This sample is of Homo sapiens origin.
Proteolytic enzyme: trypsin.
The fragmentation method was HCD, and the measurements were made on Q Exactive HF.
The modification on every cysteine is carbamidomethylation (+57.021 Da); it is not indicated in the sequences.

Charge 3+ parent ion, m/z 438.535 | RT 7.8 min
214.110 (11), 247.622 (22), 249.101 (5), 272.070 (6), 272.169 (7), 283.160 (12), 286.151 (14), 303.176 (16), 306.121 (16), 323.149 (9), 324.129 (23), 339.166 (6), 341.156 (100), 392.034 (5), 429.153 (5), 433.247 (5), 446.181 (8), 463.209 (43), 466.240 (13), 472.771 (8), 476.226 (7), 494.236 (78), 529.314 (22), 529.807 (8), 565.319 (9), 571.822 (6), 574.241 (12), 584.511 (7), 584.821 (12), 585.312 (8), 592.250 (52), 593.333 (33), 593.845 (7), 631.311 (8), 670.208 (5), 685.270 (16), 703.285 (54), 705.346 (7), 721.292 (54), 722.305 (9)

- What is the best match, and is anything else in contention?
  - HGEK[+42.0106]VEECQR [99%]

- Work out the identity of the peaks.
  494.236 is b4, 721.292 is y5, 703.285 is y5-H2O, 592.250 is y4, 463.209 is y3, 324.129 is b3, 247.622 is b4^2, 303.176 is y2, 306.121 is b3-H2O, 286.151 is y2-NH3, 466.240 is a4, 574.241 is y4-H2O, 446.181 is y3-NH3, 476.226 is b4-H2O

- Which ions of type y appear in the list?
  y2, y3, y4 and y5.